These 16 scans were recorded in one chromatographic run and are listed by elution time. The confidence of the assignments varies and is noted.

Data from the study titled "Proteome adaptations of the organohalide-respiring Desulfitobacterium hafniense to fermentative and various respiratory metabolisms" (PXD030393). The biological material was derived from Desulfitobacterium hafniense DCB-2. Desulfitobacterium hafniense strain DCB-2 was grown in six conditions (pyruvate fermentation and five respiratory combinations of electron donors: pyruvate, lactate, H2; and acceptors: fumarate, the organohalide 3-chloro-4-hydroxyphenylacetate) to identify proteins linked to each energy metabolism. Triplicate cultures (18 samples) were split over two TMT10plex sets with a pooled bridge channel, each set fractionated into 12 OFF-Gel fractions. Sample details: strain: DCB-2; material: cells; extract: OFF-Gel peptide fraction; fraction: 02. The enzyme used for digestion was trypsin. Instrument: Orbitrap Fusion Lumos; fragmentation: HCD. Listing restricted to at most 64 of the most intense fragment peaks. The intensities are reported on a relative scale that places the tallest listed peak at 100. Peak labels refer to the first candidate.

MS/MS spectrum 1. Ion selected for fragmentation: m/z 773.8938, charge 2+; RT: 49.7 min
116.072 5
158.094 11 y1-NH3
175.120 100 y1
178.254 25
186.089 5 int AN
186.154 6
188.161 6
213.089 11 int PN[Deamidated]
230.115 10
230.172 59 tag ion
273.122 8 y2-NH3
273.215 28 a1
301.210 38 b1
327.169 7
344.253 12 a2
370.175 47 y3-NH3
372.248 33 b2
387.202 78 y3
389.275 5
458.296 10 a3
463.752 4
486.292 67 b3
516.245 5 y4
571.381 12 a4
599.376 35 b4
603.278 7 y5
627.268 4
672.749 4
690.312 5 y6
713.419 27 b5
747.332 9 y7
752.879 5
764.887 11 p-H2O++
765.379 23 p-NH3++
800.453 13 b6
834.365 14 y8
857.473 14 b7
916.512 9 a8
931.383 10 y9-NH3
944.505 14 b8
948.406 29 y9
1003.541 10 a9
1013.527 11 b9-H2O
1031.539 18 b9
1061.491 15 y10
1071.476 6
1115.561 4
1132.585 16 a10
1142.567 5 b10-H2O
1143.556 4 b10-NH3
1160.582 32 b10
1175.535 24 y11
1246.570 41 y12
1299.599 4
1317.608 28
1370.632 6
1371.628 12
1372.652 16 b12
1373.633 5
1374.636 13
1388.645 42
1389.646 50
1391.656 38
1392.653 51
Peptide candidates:
  [TMT6plex]-AANINSGSSEPN[Deamidated]R, probability 0.99

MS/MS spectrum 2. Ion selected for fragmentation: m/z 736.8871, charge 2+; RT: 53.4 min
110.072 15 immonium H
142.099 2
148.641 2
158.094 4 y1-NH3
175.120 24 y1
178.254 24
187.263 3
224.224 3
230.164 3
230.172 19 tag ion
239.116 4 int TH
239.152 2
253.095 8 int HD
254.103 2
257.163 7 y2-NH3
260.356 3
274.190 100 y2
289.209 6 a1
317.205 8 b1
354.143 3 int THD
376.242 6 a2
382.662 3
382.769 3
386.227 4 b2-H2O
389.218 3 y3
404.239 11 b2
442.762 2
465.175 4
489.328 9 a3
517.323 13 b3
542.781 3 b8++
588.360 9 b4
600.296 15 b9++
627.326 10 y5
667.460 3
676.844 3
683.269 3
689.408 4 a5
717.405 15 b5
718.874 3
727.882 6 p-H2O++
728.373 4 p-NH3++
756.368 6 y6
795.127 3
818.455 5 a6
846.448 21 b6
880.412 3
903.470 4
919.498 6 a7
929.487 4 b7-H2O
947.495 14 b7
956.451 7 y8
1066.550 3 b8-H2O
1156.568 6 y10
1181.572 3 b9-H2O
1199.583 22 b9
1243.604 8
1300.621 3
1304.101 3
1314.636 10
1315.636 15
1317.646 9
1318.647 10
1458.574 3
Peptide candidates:
  [TMT6plex]-SSIAEETHDVR, probability 0.99

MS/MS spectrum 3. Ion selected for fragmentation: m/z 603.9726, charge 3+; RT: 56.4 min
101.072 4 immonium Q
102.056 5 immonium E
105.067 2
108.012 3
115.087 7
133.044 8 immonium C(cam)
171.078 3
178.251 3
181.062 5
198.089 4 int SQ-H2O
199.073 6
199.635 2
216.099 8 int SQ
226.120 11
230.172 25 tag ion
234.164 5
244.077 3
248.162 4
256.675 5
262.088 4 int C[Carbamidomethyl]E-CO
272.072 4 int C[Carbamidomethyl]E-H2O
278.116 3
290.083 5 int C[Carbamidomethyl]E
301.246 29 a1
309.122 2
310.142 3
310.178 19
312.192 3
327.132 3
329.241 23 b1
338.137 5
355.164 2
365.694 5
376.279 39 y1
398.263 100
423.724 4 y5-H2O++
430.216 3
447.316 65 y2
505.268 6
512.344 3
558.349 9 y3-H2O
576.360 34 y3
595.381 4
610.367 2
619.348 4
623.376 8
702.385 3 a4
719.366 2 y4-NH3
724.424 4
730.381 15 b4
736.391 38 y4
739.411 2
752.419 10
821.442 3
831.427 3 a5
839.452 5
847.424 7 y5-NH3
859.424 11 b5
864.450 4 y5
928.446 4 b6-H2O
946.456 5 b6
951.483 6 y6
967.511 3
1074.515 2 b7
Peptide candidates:
  [TMT6plex]-VC[Carbamidomethyl]P[Oxidation]QESQC[Carbamidomethyl]EAK[TMT6plex], probability 0.70
  none of these, probability 0.30

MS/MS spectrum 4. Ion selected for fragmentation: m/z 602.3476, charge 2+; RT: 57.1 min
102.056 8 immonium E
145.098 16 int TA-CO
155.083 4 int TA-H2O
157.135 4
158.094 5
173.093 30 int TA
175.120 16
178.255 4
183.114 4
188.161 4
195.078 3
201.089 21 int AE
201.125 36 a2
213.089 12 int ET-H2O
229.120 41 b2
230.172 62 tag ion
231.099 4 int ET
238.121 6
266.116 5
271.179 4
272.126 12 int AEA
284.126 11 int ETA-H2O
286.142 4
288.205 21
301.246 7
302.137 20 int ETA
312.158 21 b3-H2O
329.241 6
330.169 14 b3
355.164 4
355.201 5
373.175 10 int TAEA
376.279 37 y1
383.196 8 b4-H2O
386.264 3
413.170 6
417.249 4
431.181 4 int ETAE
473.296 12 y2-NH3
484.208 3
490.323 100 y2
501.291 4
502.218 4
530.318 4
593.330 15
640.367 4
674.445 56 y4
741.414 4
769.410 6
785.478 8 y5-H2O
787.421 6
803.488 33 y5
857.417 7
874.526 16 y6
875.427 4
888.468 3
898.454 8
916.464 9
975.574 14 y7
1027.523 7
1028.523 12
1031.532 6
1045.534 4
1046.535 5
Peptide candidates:
  VETAEAINK[TMT6plex], probability 0.99

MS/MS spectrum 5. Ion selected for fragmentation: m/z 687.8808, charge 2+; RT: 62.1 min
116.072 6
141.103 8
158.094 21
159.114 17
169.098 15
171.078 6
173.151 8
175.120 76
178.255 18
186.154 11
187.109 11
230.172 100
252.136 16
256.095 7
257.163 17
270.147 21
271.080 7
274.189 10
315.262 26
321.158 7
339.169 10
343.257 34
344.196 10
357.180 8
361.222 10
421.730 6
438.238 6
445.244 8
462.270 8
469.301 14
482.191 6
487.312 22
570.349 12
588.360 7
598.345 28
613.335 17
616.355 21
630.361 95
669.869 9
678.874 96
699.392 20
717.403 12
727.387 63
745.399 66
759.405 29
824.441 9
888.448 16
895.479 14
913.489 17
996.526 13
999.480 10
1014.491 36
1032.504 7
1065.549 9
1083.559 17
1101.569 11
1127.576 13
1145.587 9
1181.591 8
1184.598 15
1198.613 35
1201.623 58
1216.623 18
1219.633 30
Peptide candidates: unidentified

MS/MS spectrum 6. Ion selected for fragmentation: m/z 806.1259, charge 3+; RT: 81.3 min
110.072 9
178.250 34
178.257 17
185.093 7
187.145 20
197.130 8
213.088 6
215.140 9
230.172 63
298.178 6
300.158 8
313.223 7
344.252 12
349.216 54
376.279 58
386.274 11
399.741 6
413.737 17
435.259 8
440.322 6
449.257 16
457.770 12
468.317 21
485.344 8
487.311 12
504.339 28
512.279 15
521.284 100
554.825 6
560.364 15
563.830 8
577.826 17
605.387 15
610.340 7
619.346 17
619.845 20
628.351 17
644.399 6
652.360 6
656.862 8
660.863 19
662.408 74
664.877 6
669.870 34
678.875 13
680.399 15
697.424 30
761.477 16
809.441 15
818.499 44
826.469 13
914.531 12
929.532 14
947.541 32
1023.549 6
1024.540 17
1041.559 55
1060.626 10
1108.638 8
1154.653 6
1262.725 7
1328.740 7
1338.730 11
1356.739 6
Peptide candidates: no confident match

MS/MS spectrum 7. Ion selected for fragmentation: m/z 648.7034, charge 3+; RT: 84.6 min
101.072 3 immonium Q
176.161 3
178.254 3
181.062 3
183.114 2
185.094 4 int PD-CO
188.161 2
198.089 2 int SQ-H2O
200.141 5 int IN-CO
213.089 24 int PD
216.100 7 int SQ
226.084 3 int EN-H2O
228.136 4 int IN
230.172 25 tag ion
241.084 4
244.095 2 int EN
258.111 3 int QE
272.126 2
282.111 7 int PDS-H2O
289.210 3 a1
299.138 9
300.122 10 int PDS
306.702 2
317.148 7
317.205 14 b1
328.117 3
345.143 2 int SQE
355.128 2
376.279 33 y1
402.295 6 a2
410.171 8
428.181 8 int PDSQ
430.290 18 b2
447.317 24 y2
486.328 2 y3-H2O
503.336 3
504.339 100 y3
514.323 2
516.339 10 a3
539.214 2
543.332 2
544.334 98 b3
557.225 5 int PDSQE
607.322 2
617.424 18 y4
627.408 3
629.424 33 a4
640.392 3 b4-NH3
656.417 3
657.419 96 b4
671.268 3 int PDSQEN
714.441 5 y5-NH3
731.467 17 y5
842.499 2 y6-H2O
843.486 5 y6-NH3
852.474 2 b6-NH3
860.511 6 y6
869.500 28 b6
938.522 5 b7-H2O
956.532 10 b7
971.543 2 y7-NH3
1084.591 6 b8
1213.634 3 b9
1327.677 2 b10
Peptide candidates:
  [TMT6plex]-SINLPDSQENLGAK[TMT6plex], probability 0.99

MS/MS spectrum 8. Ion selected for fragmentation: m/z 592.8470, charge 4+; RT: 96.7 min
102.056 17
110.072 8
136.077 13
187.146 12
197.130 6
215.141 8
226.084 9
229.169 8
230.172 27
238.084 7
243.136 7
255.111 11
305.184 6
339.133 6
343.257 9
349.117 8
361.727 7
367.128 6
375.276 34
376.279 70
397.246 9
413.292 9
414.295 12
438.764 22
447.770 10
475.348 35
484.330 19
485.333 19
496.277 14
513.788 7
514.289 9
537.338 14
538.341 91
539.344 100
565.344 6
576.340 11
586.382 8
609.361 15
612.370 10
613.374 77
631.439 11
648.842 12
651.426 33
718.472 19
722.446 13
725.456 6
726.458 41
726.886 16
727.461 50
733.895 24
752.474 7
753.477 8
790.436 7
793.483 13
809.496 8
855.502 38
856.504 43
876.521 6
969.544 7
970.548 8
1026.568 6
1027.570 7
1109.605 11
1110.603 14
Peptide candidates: unidentified

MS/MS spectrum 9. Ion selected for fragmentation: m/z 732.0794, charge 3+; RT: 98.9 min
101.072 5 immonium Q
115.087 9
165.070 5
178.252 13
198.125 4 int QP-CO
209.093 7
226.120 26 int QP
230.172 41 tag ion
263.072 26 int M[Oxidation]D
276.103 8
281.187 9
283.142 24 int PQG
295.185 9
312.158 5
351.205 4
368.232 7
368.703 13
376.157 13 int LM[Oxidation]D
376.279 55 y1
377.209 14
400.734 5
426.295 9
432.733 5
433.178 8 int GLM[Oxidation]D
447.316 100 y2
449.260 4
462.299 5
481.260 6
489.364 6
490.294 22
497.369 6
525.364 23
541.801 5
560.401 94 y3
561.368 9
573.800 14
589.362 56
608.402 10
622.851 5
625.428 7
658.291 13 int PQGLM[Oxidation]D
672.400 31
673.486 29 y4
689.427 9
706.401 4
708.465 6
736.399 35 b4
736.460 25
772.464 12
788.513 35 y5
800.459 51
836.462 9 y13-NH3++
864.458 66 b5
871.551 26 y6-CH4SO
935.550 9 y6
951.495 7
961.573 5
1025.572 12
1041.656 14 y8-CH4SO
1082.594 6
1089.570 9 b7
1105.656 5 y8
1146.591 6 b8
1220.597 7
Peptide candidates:
  [TMT6plex]-M[Dioxidation]LVMQPQGLM[Oxidation]DIIAK[TMT6plex], probability 0.65
  [TMT6plex]-MLVM[Dioxidation]QPQGLM[Oxidation]DIIAK[TMT6plex], probability 0.25

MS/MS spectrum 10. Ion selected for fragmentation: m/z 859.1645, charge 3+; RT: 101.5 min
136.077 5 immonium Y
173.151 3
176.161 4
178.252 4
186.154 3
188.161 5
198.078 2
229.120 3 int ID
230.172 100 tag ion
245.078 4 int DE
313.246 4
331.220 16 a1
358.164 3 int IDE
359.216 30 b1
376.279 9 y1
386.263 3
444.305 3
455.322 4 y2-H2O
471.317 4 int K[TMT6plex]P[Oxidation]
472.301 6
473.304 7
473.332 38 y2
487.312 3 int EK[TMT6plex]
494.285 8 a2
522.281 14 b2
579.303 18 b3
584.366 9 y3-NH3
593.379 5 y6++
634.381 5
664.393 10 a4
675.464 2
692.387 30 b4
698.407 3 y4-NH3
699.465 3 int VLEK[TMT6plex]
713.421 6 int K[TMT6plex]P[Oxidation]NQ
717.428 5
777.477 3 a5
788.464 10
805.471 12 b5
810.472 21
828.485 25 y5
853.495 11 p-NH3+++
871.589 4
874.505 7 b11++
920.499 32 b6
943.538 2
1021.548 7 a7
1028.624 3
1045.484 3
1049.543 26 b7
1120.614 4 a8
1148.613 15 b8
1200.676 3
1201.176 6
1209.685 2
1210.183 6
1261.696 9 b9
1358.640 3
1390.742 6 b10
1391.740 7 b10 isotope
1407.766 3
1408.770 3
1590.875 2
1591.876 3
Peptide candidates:
  [TMT6plex]-EYGLIDEVLEK[TMT6plex]P[Oxidation]NQPK[TMT6plex], probability 0.75
  none of these, probability 0.25

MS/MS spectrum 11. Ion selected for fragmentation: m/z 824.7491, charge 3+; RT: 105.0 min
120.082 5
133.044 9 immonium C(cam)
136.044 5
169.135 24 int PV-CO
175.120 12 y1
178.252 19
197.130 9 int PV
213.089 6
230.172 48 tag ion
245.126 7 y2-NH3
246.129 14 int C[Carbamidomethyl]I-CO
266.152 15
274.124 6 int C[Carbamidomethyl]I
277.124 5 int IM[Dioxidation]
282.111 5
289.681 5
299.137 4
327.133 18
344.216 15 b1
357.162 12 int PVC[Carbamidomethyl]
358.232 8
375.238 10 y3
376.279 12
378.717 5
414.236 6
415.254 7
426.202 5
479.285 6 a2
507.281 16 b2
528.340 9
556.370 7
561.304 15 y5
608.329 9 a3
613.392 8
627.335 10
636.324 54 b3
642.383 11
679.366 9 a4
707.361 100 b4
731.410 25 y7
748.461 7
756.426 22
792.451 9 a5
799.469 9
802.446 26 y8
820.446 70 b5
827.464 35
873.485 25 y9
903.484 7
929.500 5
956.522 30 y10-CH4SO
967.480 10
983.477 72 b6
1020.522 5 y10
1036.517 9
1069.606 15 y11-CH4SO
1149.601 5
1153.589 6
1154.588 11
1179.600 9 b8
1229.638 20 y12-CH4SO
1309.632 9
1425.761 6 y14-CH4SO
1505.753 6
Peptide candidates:
  [TMT6plex]-NYEAIM[Dioxidation]PVC[Carbamidomethyl]IM[Oxidation]AAGLGELSR, probability 0.90

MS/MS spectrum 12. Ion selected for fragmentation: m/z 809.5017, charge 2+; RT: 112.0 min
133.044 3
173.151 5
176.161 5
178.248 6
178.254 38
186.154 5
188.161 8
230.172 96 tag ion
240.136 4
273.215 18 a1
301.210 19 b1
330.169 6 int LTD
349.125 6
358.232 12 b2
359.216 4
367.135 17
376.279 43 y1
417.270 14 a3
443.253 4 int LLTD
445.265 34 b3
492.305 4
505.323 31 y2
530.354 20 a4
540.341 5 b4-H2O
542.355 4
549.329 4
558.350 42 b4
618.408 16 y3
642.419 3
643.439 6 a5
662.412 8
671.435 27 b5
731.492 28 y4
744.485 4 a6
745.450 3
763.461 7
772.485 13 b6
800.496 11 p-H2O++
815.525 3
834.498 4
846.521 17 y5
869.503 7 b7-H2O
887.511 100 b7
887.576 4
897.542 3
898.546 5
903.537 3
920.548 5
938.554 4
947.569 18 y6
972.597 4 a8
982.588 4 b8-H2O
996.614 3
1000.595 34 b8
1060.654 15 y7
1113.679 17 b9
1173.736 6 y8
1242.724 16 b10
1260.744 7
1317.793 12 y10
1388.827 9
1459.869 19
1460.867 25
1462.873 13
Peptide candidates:
  [TMT6plex]-AGSLLTDIIEK[TMT6plex], probability 0.99

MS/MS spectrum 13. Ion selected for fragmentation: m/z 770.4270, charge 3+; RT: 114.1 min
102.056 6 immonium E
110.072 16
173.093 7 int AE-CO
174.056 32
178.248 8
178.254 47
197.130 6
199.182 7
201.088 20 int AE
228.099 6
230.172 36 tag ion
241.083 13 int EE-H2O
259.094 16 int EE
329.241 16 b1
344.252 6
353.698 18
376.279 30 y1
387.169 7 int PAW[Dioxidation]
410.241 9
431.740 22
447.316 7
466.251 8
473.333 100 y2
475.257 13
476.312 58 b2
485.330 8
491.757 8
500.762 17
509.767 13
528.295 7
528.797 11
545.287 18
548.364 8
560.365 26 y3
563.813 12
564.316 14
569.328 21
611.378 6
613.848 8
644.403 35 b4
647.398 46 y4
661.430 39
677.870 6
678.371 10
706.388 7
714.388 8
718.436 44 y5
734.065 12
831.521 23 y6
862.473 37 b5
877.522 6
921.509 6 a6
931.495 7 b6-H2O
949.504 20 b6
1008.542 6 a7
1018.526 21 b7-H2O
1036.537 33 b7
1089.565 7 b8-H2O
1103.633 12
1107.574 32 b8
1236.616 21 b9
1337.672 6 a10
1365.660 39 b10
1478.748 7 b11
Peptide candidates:
  [TMT6plex]-VFPAW[Dioxidation]SSAEEILASSPK[TMT6plex], probability 0.90

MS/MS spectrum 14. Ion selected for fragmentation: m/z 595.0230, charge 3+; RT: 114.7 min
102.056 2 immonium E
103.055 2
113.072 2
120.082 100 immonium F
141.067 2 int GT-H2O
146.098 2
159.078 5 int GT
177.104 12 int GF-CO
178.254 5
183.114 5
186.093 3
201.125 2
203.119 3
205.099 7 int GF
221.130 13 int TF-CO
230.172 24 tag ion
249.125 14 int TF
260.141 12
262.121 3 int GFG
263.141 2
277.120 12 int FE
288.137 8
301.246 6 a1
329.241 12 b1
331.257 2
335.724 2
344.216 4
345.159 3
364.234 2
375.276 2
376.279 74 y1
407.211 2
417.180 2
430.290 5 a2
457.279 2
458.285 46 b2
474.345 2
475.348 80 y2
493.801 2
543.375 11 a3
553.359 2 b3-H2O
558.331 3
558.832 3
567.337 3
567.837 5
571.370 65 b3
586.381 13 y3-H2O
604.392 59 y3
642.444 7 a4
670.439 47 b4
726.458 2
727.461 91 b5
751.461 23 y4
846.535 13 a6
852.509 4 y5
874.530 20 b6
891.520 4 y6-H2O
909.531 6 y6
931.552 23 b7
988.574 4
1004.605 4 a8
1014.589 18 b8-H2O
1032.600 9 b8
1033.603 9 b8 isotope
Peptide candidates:
  [TMT6plex]-VQ[Deamidated]LVGFGTFEVK[TMT6plex], probability 0.99

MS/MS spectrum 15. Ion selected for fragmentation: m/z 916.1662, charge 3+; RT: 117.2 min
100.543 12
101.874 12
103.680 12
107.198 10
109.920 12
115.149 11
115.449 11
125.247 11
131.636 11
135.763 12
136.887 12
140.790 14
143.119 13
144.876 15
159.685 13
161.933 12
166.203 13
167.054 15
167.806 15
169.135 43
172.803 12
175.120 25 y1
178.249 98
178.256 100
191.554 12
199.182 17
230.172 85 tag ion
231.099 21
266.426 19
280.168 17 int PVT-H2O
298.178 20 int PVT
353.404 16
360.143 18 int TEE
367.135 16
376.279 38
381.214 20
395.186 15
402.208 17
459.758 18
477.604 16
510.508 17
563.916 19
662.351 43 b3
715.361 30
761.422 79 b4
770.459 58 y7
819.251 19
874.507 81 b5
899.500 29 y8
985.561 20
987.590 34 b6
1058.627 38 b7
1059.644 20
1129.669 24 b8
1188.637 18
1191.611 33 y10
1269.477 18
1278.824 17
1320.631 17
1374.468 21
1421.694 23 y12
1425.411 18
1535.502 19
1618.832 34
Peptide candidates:
  [TMT6plex]-QW[Trp->Kynurenin]NVLIAAPVTEEYEPISNLAR, probability 0.85
  none of these, probability 0.15

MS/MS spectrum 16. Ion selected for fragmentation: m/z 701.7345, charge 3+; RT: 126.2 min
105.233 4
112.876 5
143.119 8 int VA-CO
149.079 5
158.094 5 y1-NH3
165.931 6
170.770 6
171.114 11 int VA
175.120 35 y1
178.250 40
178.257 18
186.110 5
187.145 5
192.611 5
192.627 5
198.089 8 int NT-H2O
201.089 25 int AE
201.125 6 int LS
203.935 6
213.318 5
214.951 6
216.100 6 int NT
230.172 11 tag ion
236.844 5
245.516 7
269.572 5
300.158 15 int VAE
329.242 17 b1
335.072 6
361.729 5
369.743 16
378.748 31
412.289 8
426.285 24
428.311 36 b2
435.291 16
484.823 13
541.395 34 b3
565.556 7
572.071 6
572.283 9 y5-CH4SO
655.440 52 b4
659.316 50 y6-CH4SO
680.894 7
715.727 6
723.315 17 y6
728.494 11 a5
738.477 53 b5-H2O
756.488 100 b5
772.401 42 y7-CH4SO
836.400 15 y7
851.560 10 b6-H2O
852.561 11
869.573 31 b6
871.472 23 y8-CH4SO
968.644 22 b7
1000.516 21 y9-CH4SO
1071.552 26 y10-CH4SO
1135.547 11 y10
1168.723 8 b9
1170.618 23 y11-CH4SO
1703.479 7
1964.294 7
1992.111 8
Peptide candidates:
  [TMT6plex]-VVINTIVAEVLSQM[Oxidation]ADR, probability 0.99